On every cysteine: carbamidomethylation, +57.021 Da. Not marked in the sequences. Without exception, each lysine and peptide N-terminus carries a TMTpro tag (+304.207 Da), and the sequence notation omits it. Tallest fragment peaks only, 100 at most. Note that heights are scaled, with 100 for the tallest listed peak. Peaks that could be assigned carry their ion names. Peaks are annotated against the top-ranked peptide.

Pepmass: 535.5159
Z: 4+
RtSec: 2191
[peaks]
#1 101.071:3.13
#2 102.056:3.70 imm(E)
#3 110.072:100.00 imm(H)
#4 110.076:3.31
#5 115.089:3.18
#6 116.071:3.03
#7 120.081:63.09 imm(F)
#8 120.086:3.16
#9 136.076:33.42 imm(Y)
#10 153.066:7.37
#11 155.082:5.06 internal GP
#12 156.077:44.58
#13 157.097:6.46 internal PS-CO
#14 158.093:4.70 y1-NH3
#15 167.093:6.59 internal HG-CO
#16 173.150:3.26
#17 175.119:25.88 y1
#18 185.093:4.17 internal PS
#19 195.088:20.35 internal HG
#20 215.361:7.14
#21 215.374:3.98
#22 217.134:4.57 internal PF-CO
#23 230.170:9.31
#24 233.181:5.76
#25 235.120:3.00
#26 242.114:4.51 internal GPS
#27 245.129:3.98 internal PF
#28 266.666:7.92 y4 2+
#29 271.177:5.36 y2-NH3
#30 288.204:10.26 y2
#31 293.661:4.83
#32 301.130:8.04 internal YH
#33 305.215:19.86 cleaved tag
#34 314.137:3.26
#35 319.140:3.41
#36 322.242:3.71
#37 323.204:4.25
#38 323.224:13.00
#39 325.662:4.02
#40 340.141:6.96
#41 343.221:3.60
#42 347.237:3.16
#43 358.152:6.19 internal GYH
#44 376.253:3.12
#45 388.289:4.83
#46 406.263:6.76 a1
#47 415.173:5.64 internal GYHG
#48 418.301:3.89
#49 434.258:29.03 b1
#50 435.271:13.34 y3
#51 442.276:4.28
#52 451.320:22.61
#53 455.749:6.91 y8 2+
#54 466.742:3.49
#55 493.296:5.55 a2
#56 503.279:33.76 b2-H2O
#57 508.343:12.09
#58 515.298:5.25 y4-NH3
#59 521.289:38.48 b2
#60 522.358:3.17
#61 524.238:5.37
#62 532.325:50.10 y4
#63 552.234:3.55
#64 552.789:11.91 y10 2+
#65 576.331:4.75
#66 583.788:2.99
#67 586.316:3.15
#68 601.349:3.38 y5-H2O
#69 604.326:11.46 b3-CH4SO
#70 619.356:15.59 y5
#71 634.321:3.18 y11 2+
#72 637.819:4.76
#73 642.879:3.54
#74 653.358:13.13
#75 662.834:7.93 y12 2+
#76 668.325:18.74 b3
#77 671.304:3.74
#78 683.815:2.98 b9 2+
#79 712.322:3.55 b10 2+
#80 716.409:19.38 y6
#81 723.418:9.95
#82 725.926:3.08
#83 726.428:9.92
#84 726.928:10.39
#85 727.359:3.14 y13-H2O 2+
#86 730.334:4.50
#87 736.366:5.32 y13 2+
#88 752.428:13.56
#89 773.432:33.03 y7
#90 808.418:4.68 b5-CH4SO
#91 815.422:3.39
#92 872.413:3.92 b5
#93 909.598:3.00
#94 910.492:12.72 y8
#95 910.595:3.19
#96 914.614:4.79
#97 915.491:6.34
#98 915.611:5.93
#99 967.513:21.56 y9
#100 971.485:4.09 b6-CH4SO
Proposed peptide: ESM(+15.99)FGYHGHGPSPFLR
Reliability: firm
Mods: oxidation on M3
Calculated mass: 2138.0328 Da
Mass error: +0.8 ppm
Matched intensity: 69%
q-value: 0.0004
Protein: DNA polymerase delta catalytic subunit (POLD1, P28340)
Residues: 196-211
Precursor neutral mass: 2138.034 Da

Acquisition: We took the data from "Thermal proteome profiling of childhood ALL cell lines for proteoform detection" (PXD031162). The origin of the sample is Homo sapiens. Experimental condition: material: cells; health: childhood B cell precursor acute lymphoblastic leukemia; extract: soluble protein after heat treatment; fraction: 55. The digestion used trypsin. Run on Q Exactive HF, fragmented with HCD.